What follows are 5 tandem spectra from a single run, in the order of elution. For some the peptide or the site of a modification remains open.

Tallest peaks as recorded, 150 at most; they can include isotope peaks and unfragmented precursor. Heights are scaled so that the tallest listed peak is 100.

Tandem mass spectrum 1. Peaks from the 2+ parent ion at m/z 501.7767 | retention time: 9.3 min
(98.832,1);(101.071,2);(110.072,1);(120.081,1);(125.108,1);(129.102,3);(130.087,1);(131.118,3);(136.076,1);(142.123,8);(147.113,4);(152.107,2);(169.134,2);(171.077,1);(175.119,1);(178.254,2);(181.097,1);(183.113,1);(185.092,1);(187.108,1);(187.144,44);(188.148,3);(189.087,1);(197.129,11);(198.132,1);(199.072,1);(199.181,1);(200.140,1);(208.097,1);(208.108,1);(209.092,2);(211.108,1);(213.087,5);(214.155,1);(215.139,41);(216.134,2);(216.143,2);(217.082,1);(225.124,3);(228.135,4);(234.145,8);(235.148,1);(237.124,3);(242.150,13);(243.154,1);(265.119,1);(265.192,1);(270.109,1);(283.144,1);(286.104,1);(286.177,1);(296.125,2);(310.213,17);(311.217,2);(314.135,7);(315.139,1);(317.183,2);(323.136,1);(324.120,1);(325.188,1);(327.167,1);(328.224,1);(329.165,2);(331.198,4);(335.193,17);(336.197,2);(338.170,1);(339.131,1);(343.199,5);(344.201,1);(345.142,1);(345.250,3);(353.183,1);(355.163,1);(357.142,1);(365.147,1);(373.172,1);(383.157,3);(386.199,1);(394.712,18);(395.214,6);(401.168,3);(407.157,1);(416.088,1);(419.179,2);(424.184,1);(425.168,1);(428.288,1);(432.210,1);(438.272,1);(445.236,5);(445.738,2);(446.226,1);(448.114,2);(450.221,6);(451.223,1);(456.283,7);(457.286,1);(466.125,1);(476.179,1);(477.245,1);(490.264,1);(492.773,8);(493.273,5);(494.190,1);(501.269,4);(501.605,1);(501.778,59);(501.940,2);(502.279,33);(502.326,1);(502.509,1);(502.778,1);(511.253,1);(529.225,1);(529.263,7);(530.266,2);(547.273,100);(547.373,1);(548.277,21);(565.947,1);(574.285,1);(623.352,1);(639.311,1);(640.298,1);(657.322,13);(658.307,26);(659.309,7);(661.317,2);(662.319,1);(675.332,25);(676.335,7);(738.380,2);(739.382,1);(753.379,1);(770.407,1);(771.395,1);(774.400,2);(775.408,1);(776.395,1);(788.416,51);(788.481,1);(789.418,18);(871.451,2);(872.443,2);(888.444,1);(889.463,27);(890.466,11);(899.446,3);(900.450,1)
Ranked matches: unknown

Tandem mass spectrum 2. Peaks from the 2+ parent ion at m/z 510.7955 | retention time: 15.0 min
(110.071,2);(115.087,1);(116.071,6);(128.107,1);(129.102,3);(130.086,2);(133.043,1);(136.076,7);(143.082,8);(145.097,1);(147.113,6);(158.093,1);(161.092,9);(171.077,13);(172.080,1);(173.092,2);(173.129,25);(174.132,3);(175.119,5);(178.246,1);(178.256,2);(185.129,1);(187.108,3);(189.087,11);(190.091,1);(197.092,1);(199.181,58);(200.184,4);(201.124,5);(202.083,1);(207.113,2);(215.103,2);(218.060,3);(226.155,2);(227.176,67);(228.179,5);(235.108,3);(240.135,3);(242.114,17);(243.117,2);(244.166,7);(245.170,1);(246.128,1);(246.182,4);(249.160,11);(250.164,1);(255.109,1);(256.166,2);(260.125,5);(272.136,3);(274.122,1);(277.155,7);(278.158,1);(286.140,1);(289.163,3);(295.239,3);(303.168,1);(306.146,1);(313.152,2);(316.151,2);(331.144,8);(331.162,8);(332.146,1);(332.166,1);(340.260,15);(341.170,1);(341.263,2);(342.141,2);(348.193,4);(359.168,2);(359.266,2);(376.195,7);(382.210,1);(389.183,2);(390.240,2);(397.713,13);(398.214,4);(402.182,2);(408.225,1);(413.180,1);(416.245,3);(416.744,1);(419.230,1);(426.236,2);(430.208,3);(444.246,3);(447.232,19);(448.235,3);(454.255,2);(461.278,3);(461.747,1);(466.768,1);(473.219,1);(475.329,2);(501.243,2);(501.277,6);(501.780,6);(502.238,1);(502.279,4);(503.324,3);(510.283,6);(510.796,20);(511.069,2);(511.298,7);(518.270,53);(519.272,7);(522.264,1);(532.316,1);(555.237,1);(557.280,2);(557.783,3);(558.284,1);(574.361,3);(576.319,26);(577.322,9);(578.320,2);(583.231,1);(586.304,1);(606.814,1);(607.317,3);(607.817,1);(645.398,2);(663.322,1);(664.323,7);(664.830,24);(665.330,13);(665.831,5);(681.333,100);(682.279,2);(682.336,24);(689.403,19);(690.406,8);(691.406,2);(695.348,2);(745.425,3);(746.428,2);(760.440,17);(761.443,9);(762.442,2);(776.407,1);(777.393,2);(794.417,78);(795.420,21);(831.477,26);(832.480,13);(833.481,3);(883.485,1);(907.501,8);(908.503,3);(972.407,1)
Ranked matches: no peptide assigned

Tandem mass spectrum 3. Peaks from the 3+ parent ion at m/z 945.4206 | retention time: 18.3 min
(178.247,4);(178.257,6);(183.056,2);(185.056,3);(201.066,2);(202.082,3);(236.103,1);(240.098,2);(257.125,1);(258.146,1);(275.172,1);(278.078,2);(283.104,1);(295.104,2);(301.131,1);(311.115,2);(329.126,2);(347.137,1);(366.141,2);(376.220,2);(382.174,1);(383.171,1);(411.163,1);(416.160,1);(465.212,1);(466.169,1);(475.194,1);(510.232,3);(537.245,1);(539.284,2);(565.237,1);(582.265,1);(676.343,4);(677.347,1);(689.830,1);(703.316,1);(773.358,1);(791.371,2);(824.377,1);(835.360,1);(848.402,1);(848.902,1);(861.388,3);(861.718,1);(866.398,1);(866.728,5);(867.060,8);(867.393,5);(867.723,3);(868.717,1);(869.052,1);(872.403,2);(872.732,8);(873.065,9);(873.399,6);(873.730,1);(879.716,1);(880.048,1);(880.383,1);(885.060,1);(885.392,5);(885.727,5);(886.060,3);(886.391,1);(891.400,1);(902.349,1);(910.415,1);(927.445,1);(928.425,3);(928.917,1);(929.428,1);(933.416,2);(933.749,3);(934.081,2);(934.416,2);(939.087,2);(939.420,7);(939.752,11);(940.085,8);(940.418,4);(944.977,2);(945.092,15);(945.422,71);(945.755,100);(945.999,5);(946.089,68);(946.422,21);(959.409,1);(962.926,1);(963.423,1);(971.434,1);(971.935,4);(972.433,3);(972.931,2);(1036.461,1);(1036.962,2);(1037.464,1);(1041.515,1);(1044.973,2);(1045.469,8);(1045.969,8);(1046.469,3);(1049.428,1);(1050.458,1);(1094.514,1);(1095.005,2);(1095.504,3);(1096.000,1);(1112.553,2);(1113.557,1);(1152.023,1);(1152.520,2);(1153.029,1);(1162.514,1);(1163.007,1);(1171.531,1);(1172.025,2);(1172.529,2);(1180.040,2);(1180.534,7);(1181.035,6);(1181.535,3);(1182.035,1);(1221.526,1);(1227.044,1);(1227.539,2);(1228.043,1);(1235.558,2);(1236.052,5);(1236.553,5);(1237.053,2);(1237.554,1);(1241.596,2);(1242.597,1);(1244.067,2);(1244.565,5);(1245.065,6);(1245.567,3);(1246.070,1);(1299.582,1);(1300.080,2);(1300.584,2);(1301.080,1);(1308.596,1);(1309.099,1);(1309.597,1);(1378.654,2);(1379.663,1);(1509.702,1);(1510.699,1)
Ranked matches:
1. W[+31.9898]QEGNVFSC[+57.0215]SVMHEALHNHYTQK - fairly confident, 90%
Assigned peaks:
- 945.76: parent(3+) isotope
- 945.42: parent(3+)
- 946.09: parent(3+) 2nd isotope
- 946.42: parent(3+) 3rd isotope
- 939.75: parent-18(3+) isotope
- 873.07: y22(3+) isotope
- 940.09: parent-18(3+) 2nd isotope
- 872.73: y22(3+)
- 939.42: parent-18(3+)
- 1245.07: y21(2+) isotope
- 873.40: y22(3+) 2nd isotope
- 1236.05: y21-17(2+)
- 1236.55: y21-17(2+) isotope
- 1244.57: y21(2+)
- 940.42: parent-18(3+) 3rd isotope
- 676.34: y5
- 1245.57: y21(2+) 2nd isotope
- 376.22: y3
- 1044.97: y17(2+)
- 1036.96: y17-17(2+) isotope
- 1300.58: y22-17(2+) isotope
- 539.28: y4
- 1172.03: y20-17(2+) isotope
- 1237.05: y21-17(2+) 2nd isotope
- 1300.08: y22-17(2+)
- 1235.56: y21-18(2+)
- 329.13: b2-18
- 1180.04: y20(2+)
- 1172.53: y20-17(2+) 2nd isotope
- 1036.46: y17-17(2+)
- 962.93: y16-17(2+)
- 1309.60: y22(2+) 2nd isotope
- 1309.10: y22(2+) isotope
- 677.35: y5 isotope
- 1308.60: y22(2+)
- 1301.08: y22-17(2+) 2nd isotope
- 971.43: y16(2+)
- 963.42: y16-17(2+) isotope
- 258.15: y2-17
- 1299.58: y22-18(2+)
- 873.73: y22(3+) 3rd isotope
- 1171.53: y20-17(2+)
- 927.45: y7
- 1037.46: y17-17(2+) 2nd isotope
- 1094.51: y18(2+)
- 1246.07: y21(2+) 3rd isotope
- 910.42: y7-17
- 347.14: b2
- 1237.55: y21-17(2+) 3rd isotope
- 275.17: y2
- 773.36: y6-17

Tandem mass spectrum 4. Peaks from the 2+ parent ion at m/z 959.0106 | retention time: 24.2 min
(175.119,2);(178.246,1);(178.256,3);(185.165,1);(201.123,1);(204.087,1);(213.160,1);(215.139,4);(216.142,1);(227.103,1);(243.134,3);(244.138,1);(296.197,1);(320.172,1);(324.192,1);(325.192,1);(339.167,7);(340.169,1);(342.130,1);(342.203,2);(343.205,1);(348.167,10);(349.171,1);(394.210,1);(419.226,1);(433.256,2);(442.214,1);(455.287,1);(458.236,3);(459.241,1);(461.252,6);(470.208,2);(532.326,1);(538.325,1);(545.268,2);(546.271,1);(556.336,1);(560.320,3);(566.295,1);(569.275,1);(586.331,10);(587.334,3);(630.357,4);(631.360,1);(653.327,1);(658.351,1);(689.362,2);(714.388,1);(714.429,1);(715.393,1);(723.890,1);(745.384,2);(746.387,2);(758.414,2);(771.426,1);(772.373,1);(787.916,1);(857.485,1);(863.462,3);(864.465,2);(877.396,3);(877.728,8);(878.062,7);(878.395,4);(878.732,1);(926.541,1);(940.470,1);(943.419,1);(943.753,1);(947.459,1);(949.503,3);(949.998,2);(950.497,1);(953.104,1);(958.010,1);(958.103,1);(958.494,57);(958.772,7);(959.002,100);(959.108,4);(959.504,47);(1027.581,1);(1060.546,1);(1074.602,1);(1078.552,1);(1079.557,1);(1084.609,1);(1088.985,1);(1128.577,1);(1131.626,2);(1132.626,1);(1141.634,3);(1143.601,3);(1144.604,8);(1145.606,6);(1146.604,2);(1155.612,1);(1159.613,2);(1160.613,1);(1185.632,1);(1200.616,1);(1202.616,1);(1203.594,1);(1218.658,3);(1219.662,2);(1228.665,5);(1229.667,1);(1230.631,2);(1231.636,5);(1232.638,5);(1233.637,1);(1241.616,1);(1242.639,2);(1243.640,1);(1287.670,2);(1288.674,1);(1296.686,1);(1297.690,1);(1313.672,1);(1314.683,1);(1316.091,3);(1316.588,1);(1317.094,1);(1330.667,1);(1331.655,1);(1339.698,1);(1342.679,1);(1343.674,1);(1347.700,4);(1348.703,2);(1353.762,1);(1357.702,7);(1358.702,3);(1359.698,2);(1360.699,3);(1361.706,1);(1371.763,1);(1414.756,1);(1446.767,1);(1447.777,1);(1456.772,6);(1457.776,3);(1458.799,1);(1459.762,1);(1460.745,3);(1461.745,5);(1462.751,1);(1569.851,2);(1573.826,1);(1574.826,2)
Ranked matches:
1. LLDLSSGDLLSEVERNR as its M+1 isotope - tentative, 40%
Assigned peaks:
- 1232.64: y10 2nd isotope
- 1231.64: y10 isotope
- 1461.75: y13
- 949.50: parent-18(2+)
- 175.12: y1
- 950.00: parent-18(2+) isotope
- 342.20: b3
- 1287.67: y11
- 1230.63: y10
- 1574.83: y14
- 950.50: parent-18(2+) 2nd isotope
- 787.92: y14(2+)
- 324.19: b3-18
- 1233.64: y10 3rd isotope
- 1288.67: y11 isotope
- 1462.75: y13 isotope
- 455.29: b4
- 343.21: b3 isotope
- 1027.58: b10

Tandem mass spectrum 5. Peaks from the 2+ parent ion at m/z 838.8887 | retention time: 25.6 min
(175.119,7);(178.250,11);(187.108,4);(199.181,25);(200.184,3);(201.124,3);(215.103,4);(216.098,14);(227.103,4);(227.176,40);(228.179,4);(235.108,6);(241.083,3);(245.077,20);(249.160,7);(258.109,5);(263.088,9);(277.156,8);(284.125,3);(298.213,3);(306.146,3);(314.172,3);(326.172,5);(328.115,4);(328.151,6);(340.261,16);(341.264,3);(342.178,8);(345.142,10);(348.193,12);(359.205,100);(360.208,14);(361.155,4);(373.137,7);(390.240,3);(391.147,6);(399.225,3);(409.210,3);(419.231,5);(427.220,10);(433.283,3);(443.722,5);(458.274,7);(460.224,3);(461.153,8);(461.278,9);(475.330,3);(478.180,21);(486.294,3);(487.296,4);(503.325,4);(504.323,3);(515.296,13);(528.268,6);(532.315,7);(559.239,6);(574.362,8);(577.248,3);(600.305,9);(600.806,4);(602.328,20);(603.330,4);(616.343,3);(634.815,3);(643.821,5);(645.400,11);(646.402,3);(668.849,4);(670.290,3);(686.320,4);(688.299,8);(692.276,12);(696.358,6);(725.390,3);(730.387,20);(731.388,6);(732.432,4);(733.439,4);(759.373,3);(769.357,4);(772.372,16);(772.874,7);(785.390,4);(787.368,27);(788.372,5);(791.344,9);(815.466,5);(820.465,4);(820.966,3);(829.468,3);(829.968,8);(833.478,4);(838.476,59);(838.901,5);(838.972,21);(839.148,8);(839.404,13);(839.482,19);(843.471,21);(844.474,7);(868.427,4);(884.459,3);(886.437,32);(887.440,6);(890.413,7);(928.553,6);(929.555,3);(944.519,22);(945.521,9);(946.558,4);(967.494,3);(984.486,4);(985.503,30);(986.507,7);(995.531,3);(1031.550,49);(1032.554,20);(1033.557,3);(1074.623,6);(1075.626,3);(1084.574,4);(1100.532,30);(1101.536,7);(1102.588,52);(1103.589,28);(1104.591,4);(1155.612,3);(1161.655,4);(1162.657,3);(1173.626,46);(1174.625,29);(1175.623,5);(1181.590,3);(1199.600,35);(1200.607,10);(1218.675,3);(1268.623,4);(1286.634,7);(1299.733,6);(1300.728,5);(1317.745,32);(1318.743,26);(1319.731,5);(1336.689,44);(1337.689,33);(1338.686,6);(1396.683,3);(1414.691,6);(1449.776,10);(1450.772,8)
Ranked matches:
1. TPEVTC[+57.0215]VVVDVSQED - confident, 99%
Assigned peaks:
- 1199.60: b11
- 886.44: b8
- 1100.53: b10
- 985.50: b9
- 787.37: b7
- 478.18: y4
- 245.08: y2-18
- 692.28: y6
- 1200.61: b11 isotope
- 345.14: SQE internal
- 427.22: b4
- 263.09: y2
- 791.34: y7
- 461.15: y4-17
- 688.30: b6
- 1101.54: b10 isotope
- 986.51: b9 isotope
- 1286.63: b12
- 373.14: y3-18
- 890.41: y8
- 391.15: y3
- 328.15: b3
- 528.27: b5
- 887.44: b8 isotope
- 1414.69: b13
- 559.24: y5-18
- 326.17: PEV internal
- 788.37: b7 isotope
- 686.32: PEVTC[+57.0215]V internal
- 769.36: b7-18
- 868.43: b8-18
- 1268.62: b12-18
- 361.16: VTC[+57.0215] internal
- 670.29: b6-18
- 409.21: b4-18
- 1396.68: b13-18
- 460.22: VTC[+57.0215]V internal
- 298.21: VVV internal
- 399.23: a4
- 967.49: b9-18
- 314.17: VVD internal
- 577.25: y5
- 759.37: a7
- 1181.59: b11-18

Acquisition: The material is from Homo sapiens. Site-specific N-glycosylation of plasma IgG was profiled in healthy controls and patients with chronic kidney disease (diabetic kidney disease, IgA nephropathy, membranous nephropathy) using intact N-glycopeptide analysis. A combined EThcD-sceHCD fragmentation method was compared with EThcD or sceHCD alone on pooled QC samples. Digestion: trypsin. The instrument in this experiment was Orbitrap Fusion Lumos; ions were fragmented by HCD.